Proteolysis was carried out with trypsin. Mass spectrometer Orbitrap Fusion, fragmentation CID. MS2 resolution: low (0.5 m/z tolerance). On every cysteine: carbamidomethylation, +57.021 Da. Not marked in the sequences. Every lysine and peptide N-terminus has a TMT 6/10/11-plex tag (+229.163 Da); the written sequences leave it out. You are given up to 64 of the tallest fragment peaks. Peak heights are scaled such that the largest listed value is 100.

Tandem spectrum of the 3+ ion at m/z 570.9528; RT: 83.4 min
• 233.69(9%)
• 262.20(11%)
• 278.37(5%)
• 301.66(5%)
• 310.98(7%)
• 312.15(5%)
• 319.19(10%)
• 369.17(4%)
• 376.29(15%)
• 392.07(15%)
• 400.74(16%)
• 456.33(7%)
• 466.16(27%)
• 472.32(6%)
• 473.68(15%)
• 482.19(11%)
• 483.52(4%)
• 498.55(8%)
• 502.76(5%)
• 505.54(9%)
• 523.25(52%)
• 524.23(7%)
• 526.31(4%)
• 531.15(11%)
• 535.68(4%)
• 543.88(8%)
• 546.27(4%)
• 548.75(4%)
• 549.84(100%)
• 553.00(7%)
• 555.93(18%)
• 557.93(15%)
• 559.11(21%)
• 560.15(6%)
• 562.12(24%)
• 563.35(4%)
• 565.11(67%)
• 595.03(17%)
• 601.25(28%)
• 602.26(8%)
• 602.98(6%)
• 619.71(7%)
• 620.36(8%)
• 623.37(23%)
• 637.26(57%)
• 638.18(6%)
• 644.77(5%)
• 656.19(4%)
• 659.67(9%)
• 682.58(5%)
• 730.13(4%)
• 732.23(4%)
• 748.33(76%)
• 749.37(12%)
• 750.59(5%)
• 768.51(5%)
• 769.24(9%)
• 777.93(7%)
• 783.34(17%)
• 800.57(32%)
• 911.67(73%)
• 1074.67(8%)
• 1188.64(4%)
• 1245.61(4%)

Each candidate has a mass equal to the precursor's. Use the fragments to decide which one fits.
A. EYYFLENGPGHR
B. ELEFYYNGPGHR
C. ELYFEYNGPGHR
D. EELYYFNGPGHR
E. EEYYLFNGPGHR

ELEFYYNGPGHR, labeled B.

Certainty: firm, 99%
What each peak is: [(233.69, "y(4)^2"), (262.20, "y(5)^2"), (319.19, "y(6)^2"), (369.17, "y(3)"), (400.74, "y(7)^2"), (466.16, "y(4)"), (472.32, "b(2)"), (473.68, "y(8)-17^2 or y(8)-18^2"), (482.19, "y(8)^2"), (523.25, "y(5)"), (524.23, "y(5) M+1"), (555.93, "y(9)^2"), (565.11, "parent-18^3"), (595.03, "b(7)^2"), (601.25, "b(3)"), (602.26, "b(3) M+1"), (620.36, "y(10)^2"), (623.37, "b(8)^2"), (637.26, "y(6)"), (638.18, "y(6) M+1"), (748.33, "b(4)"), (749.37, "b(4) M+1"), (769.24, "b(11)^2"), (783.34, "y(7)-17"), (1188.64, "b(7)"), (1245.61, "b(8)")]